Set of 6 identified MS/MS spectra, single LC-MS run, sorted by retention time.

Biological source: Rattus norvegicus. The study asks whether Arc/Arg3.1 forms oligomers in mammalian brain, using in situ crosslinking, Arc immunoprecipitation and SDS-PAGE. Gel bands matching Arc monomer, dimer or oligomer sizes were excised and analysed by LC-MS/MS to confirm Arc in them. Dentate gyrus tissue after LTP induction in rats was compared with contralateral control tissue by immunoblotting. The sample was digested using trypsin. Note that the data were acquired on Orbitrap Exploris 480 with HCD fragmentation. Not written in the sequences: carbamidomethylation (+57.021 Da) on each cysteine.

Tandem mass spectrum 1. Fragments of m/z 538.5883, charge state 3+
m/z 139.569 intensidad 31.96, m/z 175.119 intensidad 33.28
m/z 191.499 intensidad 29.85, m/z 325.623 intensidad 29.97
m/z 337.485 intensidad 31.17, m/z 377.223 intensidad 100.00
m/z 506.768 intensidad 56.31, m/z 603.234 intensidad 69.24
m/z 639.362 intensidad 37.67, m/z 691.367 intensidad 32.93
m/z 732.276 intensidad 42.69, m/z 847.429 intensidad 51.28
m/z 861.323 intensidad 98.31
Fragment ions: 175.119 y1, 377.223 y6^2+, 603.234 b5, 639.362 y5-NH3, 732.276 b6, 861.323 b7
Possible peptides: {"RDESDEEPPRVER": "90%"}
Modifications: none
Bonds covered: 4 of 12
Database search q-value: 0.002
Precursor neutral mass: 1612.743 Da

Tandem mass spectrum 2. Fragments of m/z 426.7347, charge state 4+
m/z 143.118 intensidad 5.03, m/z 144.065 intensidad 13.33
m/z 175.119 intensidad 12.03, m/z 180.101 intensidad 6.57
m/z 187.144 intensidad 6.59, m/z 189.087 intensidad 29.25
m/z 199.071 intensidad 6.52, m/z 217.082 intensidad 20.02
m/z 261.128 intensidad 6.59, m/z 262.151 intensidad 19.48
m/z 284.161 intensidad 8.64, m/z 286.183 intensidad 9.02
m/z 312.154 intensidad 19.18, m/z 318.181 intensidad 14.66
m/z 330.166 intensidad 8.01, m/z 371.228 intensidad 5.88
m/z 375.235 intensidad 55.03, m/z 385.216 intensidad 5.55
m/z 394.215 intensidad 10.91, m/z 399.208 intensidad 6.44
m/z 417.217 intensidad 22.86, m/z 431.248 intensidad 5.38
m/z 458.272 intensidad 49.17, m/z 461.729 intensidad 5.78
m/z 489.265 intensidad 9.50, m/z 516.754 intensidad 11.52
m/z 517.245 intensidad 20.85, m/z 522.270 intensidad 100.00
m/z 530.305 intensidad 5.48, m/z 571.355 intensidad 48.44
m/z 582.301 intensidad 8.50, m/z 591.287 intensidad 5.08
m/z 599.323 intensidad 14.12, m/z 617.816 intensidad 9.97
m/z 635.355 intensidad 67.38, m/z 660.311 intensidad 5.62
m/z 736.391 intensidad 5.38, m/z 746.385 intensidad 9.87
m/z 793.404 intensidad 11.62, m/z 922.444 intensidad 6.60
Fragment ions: 175.119 y1, 371.228 b4, 399.208 y3, 461.729 y8^2+, 516.754 y9-H2O^2+, 517.245 y9-NH3^2+, 582.301 y10^2+, 599.323 y5, 617.816 y11^2+, 736.391 y6, 793.404 y7, 922.444 y8
Possible peptides: {"VTAVVALQEGHSLSHR": "99%"}
Modifications: none
Bonds covered: 9 of 15
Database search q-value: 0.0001
Precursor neutral mass: 1702.910 Da
Looks chimeric with: DTLM[Oxidation]ISR [z=2] - 217.082 b2, 262.151 y2, 330.166 b3, 375.235 y3, 522.270 y4, 635.355 y5

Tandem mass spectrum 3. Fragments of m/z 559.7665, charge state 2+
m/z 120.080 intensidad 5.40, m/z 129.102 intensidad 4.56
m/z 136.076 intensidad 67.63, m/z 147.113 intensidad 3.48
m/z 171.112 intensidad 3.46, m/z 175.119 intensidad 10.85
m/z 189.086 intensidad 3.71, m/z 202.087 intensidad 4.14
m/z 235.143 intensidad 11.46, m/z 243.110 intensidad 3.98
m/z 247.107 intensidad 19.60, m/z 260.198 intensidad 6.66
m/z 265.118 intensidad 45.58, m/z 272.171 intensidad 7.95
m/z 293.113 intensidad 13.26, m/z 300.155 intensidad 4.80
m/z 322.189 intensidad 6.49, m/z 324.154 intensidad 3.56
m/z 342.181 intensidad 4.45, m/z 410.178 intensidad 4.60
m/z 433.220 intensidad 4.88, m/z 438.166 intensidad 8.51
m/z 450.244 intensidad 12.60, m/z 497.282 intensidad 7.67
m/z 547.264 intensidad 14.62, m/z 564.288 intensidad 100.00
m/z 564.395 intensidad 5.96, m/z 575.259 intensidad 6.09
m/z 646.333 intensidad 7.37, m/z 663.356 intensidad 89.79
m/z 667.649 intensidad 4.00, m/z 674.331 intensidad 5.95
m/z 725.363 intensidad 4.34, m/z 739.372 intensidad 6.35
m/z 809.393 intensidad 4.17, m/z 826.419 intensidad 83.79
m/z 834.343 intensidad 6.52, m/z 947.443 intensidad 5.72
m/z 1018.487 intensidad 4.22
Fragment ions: 120.080 imm. F, 136.076 imm. Y, 175.119 y1, 243.110 internal NQ, 265.118 a2, 293.113 b2, 322.189 y2, 433.220 y3-NH3, 438.166 b3-H2O, 450.244 y3, 547.264 y4-NH3, 564.288 y4, 646.333 y5-NH3, 663.356 y5, 809.393 y6-NH3, 826.419 y6
Possible peptides: {"EYYVNQFR": "99%"}
Modifications: none
Bonds covered: 6 of 7
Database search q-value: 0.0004
Precursor neutral mass: 1117.518 Da

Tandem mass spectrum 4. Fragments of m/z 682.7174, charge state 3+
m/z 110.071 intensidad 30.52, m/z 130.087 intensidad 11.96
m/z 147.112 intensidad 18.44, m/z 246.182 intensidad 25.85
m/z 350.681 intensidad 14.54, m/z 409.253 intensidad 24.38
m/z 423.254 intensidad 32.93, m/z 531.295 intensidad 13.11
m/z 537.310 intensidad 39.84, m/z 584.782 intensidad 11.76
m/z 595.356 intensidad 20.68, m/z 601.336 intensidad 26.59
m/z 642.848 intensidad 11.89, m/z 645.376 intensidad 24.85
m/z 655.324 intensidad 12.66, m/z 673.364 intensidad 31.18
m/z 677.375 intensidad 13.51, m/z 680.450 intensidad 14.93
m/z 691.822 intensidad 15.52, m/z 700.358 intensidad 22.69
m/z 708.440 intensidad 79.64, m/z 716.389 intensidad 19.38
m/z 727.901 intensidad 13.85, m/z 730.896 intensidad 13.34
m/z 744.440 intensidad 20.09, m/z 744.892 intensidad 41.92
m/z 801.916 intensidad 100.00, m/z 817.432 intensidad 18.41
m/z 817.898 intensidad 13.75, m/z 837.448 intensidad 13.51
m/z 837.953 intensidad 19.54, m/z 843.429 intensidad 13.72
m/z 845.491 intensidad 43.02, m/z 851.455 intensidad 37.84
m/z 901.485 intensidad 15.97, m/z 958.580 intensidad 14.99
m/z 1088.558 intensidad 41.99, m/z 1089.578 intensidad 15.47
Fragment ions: 110.071 imm. H, 130.087 y1-NH3, 147.112 y1, 246.182 y2, 423.254 b7^2+, 537.310 b9^2+, 595.356 b5, 601.336 b10^2+, 642.848 b11-H2O^2+, 680.450 a6, 708.440 b6, 744.892 b13^2+, 801.916 b14^2+, 845.491 b7, 851.455 b15^2+, 958.580 b8, 1088.558 y10
Possible peptides: {"LERPVIHIDQTGENVVVK": "99%"}
Modifications: none
Bonds covered: 11 of 17
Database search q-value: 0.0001
Precursor neutral mass: 2045.130 Da

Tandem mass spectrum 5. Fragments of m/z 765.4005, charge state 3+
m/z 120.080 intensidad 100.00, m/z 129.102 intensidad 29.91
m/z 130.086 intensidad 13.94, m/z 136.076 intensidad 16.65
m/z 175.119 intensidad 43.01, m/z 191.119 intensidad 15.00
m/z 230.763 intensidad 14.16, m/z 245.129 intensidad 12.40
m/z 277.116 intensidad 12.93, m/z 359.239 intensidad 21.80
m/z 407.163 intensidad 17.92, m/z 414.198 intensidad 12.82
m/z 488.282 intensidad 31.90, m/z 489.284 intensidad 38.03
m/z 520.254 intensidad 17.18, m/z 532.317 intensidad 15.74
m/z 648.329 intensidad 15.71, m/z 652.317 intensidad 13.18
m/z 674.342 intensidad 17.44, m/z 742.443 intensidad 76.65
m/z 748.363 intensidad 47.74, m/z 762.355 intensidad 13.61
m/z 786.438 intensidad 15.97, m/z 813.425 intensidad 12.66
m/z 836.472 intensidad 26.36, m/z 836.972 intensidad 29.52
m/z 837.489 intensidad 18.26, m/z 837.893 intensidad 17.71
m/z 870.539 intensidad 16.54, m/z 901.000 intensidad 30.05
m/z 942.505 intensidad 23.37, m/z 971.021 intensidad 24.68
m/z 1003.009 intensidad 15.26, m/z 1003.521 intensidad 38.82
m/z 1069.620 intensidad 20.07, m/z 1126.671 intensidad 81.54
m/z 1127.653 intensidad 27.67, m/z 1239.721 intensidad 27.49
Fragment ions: 120.080 imm. F, 129.102 y1-H2O, 130.086 y1-NH3, 245.129 internal ML, 532.317 y5, 742.443 y7, 836.472 y16^2+, 836.972 y16^2+ 13C, 870.539 y8, 901.000 y17^2+, 971.021 y19-CH4SO^2+, 1003.009 y19^2+, 1069.620 y10, 1126.671 y11, 1239.721 y12
Possible peptides: {"AAFGM[Oxidation]ETSMLLGAQKPLSQAVK": "90%"}
Modifications: oxidation on M5
Bonds covered: 9 of 21
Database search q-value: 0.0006
Precursor neutral mass: 2293.180 Da

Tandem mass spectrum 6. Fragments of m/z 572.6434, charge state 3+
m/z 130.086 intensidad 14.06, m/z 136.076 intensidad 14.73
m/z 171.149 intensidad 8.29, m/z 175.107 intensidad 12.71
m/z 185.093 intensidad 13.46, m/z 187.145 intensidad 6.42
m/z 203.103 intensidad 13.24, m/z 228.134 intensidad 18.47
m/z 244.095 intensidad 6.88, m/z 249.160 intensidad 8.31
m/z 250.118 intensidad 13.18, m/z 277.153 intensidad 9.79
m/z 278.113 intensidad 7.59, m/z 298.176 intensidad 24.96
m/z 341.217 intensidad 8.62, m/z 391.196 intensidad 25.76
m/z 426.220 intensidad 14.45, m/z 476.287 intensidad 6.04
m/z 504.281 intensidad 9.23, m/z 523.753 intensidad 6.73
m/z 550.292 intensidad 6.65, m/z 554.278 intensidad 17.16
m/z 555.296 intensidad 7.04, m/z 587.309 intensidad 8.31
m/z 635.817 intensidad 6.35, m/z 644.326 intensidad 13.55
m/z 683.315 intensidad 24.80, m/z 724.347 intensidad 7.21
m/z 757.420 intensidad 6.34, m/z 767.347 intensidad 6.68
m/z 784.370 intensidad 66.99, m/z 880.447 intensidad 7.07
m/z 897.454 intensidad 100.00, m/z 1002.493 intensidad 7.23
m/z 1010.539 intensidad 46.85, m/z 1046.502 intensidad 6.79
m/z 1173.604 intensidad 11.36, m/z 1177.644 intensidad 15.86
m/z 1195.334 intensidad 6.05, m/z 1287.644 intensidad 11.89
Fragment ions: 136.076 imm. Y, 175.107 a2, 185.093 b2-H2O, 203.103 b2, 228.134 internal LN, 249.160 internal YI-CO, 250.118 internal NY-CO, 277.153 internal YI, 278.113 internal NY, 298.176 b3-H2O, 341.217 internal LLN, 391.196 internal LNY, 426.220 y3, 504.281 internal LLNY, 554.278 y4, 587.309 y9^2+, 635.817 y10-NH3^2+, 644.326 y10^2+, 683.315 y5, 767.347 y6-NH3, 784.370 y6, 897.454 y7, 1010.539 y8, 1173.604 y9, 1287.644 y10
Possible peptides: {"TTLLNYILTEQHNR": "99%"}
Modifications: none
Bonds covered: 9 of 13
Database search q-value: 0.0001
Precursor neutral mass: 1714.908 Da